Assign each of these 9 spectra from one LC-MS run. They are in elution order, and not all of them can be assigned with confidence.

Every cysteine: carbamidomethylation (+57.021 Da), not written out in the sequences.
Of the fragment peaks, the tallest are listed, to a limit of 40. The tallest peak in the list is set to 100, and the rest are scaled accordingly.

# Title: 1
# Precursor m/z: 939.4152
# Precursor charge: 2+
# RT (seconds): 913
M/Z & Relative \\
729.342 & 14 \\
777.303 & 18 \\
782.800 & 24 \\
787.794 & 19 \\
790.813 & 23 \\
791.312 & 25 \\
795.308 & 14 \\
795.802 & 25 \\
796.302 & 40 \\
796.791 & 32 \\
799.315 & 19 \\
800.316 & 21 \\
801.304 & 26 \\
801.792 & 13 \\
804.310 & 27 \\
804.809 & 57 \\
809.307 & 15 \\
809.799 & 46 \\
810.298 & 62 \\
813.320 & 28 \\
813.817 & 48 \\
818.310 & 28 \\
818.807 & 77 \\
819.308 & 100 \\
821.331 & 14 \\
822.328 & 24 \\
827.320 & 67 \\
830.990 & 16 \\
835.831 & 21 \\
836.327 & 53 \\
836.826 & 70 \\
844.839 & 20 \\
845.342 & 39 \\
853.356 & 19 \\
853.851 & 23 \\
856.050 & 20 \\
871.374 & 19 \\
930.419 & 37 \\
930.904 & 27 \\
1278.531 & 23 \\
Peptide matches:
* GEVEGKEEEEQETQEK	tentative, 55%
Observed mass: 1876.816 Da
Peak assignments:
| m/z | ion |
|---|---|
| 1278.531 | y10 |
| 729.342 | b7 |
| 930.419 | prec-H2O++ |
| 930.904 | prec-NH3++ |

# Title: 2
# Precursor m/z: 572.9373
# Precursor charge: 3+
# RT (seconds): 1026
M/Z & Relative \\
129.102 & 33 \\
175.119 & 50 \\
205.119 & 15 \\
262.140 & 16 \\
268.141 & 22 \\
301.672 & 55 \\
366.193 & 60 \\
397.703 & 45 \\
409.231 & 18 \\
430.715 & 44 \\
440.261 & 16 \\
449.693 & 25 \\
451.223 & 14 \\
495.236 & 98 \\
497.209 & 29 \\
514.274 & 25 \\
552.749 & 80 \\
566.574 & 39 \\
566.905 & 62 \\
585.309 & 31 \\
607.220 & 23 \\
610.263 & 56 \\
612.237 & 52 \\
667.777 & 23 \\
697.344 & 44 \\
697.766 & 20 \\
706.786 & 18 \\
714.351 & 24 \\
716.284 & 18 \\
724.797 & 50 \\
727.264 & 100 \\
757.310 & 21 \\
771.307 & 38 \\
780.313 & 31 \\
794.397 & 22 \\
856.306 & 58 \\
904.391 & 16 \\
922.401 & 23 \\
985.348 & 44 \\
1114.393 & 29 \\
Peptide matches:
* RHPEGEESPPCPAPR picked at isotope +1	fairly confident, 90%
Monoisotopic mass: 1714.7846 Da
Observed mass: 1715.790 Da (M+1 peak)
Peak assignments:
| m/z | ion |
|---|---|
| 175.119 | y1 |
| 440.261 | y4 |
| 697.344 | y6 |
| 794.397 | y7 |
| 397.703 | y7++ |
| 922.401 | b8 |
| 904.391 | b8-H2O |

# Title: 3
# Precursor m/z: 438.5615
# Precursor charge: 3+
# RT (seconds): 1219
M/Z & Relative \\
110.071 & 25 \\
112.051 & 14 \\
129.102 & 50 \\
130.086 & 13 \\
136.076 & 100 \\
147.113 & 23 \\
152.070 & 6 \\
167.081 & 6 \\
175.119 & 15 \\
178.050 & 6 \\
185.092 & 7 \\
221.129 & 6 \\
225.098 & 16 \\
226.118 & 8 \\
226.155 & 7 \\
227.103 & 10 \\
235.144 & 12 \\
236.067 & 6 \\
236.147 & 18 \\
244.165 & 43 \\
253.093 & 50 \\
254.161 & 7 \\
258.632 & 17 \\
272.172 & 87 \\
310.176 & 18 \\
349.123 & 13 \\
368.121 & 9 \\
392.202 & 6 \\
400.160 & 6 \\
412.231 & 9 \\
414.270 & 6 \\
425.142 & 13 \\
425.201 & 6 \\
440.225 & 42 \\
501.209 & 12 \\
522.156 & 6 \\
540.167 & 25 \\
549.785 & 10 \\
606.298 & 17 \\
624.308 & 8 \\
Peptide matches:
* RPGEPSM[Oxidation]QGIPK picked at isotope +1	confident, 99%
Monoisotopic mass: 1311.6605 Da
Observed mass: 1312.663 Da (M+1 peak)
Peak assignments:
| m/z | ion |
|---|---|
| 147.113 | y1 |
| 244.165 | y2 |
| 414.270 | y4 |
| 254.161 | b2 |
| 440.225 | b4 |
| 624.308 | b6 |
| 129.102 | y1-H2O |
| 130.086 | y1-NH3 |
| 226.155 | y2-H2O |
| 236.147 | b2-H2O |
| 606.298 | b6-H2O |
| 412.231 | a4 |

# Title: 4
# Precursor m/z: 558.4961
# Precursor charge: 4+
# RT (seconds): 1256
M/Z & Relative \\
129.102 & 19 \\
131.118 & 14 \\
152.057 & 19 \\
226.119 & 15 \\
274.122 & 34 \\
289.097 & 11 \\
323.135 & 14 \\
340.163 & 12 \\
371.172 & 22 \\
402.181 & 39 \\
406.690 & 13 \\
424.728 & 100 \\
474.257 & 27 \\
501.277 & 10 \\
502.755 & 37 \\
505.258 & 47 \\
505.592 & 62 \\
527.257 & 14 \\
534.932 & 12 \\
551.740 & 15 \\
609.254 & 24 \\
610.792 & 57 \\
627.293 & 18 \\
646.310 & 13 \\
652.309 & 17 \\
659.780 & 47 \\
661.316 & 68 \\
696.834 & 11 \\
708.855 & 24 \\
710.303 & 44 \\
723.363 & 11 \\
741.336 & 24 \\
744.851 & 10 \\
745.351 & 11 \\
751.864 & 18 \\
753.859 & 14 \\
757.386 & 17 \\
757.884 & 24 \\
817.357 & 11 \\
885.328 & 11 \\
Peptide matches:
* LCQPQNATTDSS[Phospho]PPREHGR	leaning, 80%
* LCQPQNATTDS[Phospho]SPPREHGR	doubtful, 15%
Observed mass: 2229.955 Da
Peak assignments for the leading candidate:
| m/z | ion |
|---|---|
| 424.728 | y7++ |
| 551.740 | y9++ |
| 609.254 | y10++ |
| 659.780 | y11++ |
| 710.303 | y12++ |
| 274.122 | b2 |
| 402.181 | b3 |
| 627.293 | b5 |
| 741.336 | b6 |
| 502.755 | y9-H3PO4++ |
| 610.792 | y11-H3PO4++ |
| 661.316 | y12-H3PO4++ |
| 696.834 | y13-H3PO4++ |
| 753.859 | y14-H3PO4++ |
| 226.119 | QP internal |
| 289.097 | CQ internal |
| 340.163 | PQN internal |

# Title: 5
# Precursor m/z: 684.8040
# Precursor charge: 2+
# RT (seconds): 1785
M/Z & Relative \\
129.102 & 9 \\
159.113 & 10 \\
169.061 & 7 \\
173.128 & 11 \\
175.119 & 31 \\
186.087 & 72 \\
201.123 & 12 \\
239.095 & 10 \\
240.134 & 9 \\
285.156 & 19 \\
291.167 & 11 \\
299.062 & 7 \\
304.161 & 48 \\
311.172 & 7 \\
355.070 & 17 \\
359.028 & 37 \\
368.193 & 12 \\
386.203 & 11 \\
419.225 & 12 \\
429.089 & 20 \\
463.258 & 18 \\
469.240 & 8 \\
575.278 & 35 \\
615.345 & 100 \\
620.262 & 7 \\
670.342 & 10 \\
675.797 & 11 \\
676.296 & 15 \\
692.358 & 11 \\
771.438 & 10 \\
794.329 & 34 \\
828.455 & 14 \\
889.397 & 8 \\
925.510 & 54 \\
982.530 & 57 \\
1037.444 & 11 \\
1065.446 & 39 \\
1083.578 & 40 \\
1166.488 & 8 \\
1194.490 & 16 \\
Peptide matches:
* SLQEQADAAEER, carrying a sodium ion in place of a proton (+21.982 Da) at an undetermined site	tentative, 40%
Observed mass: 1367.593 Da
Peak assignments:
| m/z | ion |
|---|---|
| 175.119 | y1 |
| 304.161 | y2 |
| 575.278 | y5 |
| 889.397 | y8 |
| 201.123 | b2 |
| 794.329 | b7 |
| 1065.446 | b10 |
| 1194.490 | b11 |
| 311.172 | b3-H2O |
| 173.128 | a2 |
| 1037.444 | a10 |
| 1166.488 | a11 |
| 675.797 | prec-H2O++ |
| 676.296 | prec-NH3++ |

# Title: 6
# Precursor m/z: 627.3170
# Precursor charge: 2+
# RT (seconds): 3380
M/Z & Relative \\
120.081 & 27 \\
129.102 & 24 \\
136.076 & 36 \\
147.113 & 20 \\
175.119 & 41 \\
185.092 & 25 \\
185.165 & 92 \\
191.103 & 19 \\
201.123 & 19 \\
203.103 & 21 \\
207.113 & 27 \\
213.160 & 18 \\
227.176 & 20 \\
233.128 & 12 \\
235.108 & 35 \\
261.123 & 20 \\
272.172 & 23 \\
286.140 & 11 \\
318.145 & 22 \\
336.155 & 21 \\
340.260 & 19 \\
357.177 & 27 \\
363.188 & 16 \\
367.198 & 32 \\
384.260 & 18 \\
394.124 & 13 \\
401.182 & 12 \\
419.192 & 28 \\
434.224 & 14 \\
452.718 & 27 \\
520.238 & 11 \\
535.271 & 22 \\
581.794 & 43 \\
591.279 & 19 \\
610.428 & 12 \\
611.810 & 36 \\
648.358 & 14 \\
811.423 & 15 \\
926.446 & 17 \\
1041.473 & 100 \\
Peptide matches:
* VIN[Deamidated]DYLTASEK	confident, 99%
Monoisotopic mass: 1252.6187 Da
Observed mass: 1252.619 Da
Peak assignments:
| m/z | ion |
|---|---|
| 147.113 | y1 |
| 363.188 | y3 |
| 434.224 | y4 |
| 535.271 | y5 |
| 648.358 | y6 |
| 811.423 | y7 |
| 926.446 | y8 |
| 1041.473 | y9 |
| 213.160 | b2 |
| 129.102 | y1-H2O |
| 185.165 | a2 |
| 394.124 | N[Deamidated]DY internal |
| 136.076 | imm Y |

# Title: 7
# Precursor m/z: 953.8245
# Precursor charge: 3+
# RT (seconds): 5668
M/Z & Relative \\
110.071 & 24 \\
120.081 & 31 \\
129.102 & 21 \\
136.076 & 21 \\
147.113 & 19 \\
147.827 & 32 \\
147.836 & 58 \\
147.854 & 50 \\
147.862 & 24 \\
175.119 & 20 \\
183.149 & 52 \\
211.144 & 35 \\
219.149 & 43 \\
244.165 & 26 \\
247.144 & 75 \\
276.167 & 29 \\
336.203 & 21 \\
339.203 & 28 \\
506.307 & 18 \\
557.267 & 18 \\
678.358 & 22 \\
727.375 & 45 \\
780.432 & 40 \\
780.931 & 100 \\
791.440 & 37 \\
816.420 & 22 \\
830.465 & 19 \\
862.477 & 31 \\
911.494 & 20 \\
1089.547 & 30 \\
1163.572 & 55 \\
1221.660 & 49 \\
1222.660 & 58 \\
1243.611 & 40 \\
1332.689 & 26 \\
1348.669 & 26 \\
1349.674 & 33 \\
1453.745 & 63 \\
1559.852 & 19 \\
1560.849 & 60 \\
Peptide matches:
* VVHAVDGIAEN[Deamidated]GIQPLSSSEVDELIHK picked at isotope +2	fairly confident, 90%
Monoisotopic mass: 2856.4505 Da
Observed mass: 2858.452 Da (M+2 peak)
Peak assignments:
| m/z | ion |
|---|---|
| 147.113 | y1 |
| 1243.611 | y11 |
| 1453.745 | y13 |
| 727.375 | y13++ |
| 336.203 | b3 |
| 506.307 | b5 |
| 678.358 | b7 |
| 791.440 | b8 |
| 862.477 | b9 |
| 1163.572 | b12 |
| 129.102 | y1-H2O |
| 339.203 | IQP internal |
| 110.071 | imm H |

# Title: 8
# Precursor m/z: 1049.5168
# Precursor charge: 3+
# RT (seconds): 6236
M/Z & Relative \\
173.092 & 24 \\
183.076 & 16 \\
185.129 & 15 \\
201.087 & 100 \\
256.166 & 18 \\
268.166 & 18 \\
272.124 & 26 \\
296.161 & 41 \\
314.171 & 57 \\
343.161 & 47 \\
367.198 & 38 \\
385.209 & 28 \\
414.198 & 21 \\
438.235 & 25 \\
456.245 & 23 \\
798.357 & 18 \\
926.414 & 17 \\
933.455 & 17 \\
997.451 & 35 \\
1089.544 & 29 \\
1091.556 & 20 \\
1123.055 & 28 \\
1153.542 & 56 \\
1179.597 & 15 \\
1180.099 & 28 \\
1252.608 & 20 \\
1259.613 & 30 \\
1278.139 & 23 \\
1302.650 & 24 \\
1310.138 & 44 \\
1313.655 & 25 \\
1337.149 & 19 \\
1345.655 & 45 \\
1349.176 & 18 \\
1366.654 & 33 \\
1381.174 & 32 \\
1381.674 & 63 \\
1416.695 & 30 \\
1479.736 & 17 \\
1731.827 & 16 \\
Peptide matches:
* EAIAAATCLTEALVDHLNVGVAQAYM[Oxidation]NQR picked at isotope +1	confident, 99%
Monoisotopic mass: 3144.5332 Da
Observed mass: 3145.529 Da (M+1 peak)
Peak assignments:
| m/z | ion |
|---|---|
| 798.357 | y6 |
| 926.414 | y7 |
| 997.451 | y8 |
| 1153.542 | y10 |
| 1252.608 | y11 |
| 1366.654 | y12 |
| 1479.736 | y13 |
| 1731.827 | y15 |
| 1123.055 | y20++ |
| 1179.597 | y21++ |
| 1259.613 | y22++ |
| 1310.138 | y23++ |
| 1345.655 | y24++ |
| 1381.174 | y25++ |
| 1416.695 | y26++ |
| 201.087 | b2 |
| 314.171 | b3 |
| 385.209 | b4 |
| 456.245 | b5 |
| 933.455 | y8-CH4SO |
| 1089.544 | y10-CH4SO |
| 1302.650 | y12-CH4SO |
| 1278.139 | y23-CH4SO++ |
| 1313.655 | y24-CH4SO++ |
| 1337.149 | y24-NH3++ |
| 1349.176 | y25-CH4SO++ |
| 183.076 | b2-H2O |
| 296.161 | b3-H2O |
| 367.198 | b4-H2O |
| 438.235 | b5-H2O |
| 173.092 | a2 |
| 185.129 | AI internal |
| 256.166 | AIA internal |
| 1180.099 | y21++ M+1 |
| 1381.674 | y25++ M+1 |

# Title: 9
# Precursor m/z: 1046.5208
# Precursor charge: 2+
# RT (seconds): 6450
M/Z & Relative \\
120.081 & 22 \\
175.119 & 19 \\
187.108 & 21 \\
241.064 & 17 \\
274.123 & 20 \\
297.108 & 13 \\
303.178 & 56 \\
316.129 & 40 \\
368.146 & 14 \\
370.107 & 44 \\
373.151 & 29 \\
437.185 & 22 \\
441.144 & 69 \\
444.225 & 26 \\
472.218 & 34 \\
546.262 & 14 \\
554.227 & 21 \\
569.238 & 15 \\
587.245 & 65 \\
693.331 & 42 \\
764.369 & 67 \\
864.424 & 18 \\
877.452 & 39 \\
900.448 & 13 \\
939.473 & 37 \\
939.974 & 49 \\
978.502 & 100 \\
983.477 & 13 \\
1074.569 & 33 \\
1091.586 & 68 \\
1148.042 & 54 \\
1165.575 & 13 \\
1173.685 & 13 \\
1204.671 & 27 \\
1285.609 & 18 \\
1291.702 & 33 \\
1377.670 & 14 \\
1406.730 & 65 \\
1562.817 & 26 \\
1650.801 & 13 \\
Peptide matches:
* DVPW[Dioxidation]GVDSLITLAFQDQR	fairly confident, 90%
Monoisotopic mass: 2091.0273 Da
Observed mass: 2091.027 Da
Peak assignments:
| m/z | ion |
|---|---|
| 175.119 | y1 |
| 303.178 | y2 |
| 546.262 | y4 |
| 693.331 | y5 |
| 764.369 | y6 |
| 877.452 | y7 |
| 978.502 | y8 |
| 1091.586 | y9 |
| 1204.671 | y10 |
| 1291.702 | y11 |
| 1406.730 | y12 |
| 1562.817 | y14 |
| 939.473 | y16++ |
| 587.245 | b5 |
| 569.238 | b5-H2O |
| 187.108 | a2 |
| 316.129 | PW[Dioxidation] internal |
| 373.151 | PW[Dioxidation]G internal |
| 472.218 | VPW[Dioxidation]G internal |
| 120.081 | imm F |
| 939.974 | y16++ M+1 |

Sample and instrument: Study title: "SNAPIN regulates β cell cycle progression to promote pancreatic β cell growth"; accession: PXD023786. Material from Mus musculus was analysed. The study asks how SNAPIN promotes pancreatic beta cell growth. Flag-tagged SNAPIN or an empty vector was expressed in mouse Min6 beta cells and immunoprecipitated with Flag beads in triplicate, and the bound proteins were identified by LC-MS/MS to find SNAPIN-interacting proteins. The sample: strain: Min6; material: pancreatic beta cell line cells; treatment: anti-Flag pull-down; extract: Flag immunoprecipitation eluate. The sample was digested using trypsin. The instrument was Orbitrap Fusion Lumos, and the fragmentation method was HCD.